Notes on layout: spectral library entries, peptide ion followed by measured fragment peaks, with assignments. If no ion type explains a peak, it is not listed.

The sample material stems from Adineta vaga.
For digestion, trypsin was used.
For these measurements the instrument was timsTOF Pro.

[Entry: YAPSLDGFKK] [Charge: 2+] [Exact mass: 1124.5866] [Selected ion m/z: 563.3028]
m/z,интенсивность,отнесение
298.176,3,internal PSL
413.204,11,internal PSLD
422.279,8,y3
437.244,7,y8-H2O²⁺
446.252,87,y8²⁺
470.225,7,internal PSLDG
479.298,19,y4
481.768,8,y9²⁺
594.325,32,y5
617.294,8,internal PSLDGF
707.412,45,y6
776.430,12,y7-H2O
794.442,83,y7
873.485,8,y8-H2O
874.489,8,y8-H2O M+1
891.493,100,y8
962.529,17,y9
Posterior probability: 99%

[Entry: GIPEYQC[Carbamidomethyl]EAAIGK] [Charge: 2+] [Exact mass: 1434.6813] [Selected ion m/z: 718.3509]
m/z,интенсивность,отнесение
204.134,2,y2
227.105,2,internal PE
317.218,4,y3
388.256,4,y4
390.167,3,internal PEY
459.288,2,y5
518.224,7,internal PEYQ
588.333,3,y6
624.288,3,y11-H2O²⁺
633.297,100,y11²⁺
678.258,2,internal PEYQC[Carbamidomethyl]
748.367,10,y7
807.296,2,internal PEYQC[Carbamidomethyl]E
859.401,3,y8-NH3
876.425,11,y8
1039.488,18,y9
1168.525,4,y10
1265.583,8,y11
Posterior probability: 99%